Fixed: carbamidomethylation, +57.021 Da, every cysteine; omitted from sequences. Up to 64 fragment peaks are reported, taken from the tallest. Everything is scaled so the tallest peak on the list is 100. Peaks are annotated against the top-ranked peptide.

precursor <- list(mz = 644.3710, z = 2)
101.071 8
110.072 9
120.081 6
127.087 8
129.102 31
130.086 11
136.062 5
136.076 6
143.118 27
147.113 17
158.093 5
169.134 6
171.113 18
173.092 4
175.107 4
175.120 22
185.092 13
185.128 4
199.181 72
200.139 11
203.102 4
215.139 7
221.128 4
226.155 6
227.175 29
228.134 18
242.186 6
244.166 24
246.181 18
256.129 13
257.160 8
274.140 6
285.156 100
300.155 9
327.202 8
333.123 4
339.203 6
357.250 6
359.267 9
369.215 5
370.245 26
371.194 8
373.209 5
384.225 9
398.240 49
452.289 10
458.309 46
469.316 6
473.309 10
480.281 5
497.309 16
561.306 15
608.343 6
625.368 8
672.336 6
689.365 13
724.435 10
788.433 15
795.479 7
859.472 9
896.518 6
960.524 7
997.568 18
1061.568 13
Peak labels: 147.113: y1, 244.166: y2, 357.250: y3, 561.306: y5, 689.365: y6, 788.433: y7, 859.472: y8, 960.524: y9, 1061.568: y10, 227.175: b2, 129.102: y1-H2O, 130.086: y1-NH3, 226.155: y2-H2O, 497.309: y5-CH4SO, 625.368: y6-CH4SO, 672.336: y6-NH3, 724.435: y7-CH4SO, 896.518: y9-CH4SO, 997.568: y10-CH4SO, 199.181: a2, 256.129: internal TTA-H2O, 274.140: internal TTA, 285.156: internal VQG, 333.123: internal QGM(+15.99), 373.209: internal TTAV, 101.071: imm Q
Best hit: IITTAVQGM(+15.99)LPK, 99%
Modifications: oxidation on M9; Chemical formula: C57H102N14O17S; Calculated monoisotopic mass: 1286.7268 Da; Bond coverage: 9 of 11; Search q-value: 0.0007; Observed mass: 1286.727 Da; Order not shown by the fragments: G8-M9

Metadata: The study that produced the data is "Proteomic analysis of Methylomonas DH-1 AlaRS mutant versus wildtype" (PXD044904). This one is from Methylomonas sp. The study asks why a single-point mutation (L219M) in alanyl-tRNA synthetase raises lactate tolerance in the methanotroph Methylomonas sp. DH-1. Whole-cell proteomes of strains carrying wild-type AlaRS or AlaRS L219M were compared under normal growth and lactate stress. Sample conditions: strain: DH-1; material: cells; medium: nitrate mineral salts medium with 20% methane. Protein digestion was performed with trypsin. Precursors were fragmented using HCD; instrument: Q Exactive Plus.